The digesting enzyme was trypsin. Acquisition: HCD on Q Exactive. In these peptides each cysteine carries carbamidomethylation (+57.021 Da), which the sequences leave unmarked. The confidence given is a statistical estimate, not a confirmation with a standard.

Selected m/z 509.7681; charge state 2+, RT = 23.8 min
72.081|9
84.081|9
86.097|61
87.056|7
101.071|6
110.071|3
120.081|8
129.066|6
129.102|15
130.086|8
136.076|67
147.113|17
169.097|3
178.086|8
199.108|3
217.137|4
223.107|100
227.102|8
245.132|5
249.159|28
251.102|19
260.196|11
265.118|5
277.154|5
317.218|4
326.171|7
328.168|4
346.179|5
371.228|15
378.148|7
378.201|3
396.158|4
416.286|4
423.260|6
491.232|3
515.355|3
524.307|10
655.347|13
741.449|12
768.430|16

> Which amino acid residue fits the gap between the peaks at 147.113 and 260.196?
The gap is 113.083, which matches leucine or isoleucine (L/I), residue mass 113.084.

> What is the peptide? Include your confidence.
1. SYIMTYLK, probability 99%

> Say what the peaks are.
a2: 223.11
Y immonium: 136.08
L/I immonium: 86.10
int(YI-CO): 249.16
b2: 251.10
y1: 147.11
y6: 768.43
y1-H2O: 129.10
y5: 655.35
y2: 260.20
y4: 524.31
K-NH3 immonium: 84.08
y1-NH3: 130.09
int(MTY-H2O): 378.15
y3: 423.26
int(YI): 277.15
b3-H2O: 346.18
int(TY): 265.12
int(IM): 245.13
int(MTY): 396.16
int(IM-CO): 217.14
int(TYL): 378.20

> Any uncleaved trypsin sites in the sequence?
Zero missed sites.